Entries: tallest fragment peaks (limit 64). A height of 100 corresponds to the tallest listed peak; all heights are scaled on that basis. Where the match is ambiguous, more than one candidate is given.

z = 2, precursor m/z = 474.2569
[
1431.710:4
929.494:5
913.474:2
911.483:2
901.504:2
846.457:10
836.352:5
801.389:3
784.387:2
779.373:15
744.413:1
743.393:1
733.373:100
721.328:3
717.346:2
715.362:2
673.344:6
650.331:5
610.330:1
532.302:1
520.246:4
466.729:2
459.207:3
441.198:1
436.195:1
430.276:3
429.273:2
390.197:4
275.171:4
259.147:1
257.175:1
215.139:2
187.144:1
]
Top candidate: TIK[hydroxyisobutyryl]EDQK, 90%
Molecular formula: C40H70N10O16
Mass error: +2.2 ppm
Backbone bonds with an ion: 6 of 6
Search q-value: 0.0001
Source protein: Apoptosis-inducing factor 1, mitochondrial (Aifm1, Q9Z0X1)
Residues: 86-92
Interpreted peaks:
[
1431.710:4 none
929.494:5 none
913.474:2 none
911.483:2 none
901.504:2 none
846.457:10 y6
836.352:5 none
801.389:3 b6
784.387:2 b6-NH3
779.373:15 none
744.413:1 none
743.393:1 none
733.373:100 y5
721.328:3 none
717.346:2 none
715.362:2 y5-H2O
673.344:6 b5
650.331:5 none
610.330:1 none
532.302:1 none
520.246:4 none
466.729:2 none
459.207:3 int(K[hydroxyisobutyryl]ED)
441.198:1 int(K[hydroxyisobutyryl]ED-H2O)
436.195:1 none
430.276:3 none
429.273:2 b3
390.197:4 y3
275.171:4 y2
259.147:1 none
257.175:1 none
215.139:2 b2
187.144:1 a2
]

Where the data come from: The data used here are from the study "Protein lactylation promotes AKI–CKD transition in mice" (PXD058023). Origin (species): Mus musculus. Sample conditions: material: kidney. The proteins had been digested by trypsin. These spectra were measured on timsTOF Pro. These are deconvoluted peaks, so an ion of higher charge, the precursor included, can appear at its 1+ m/z.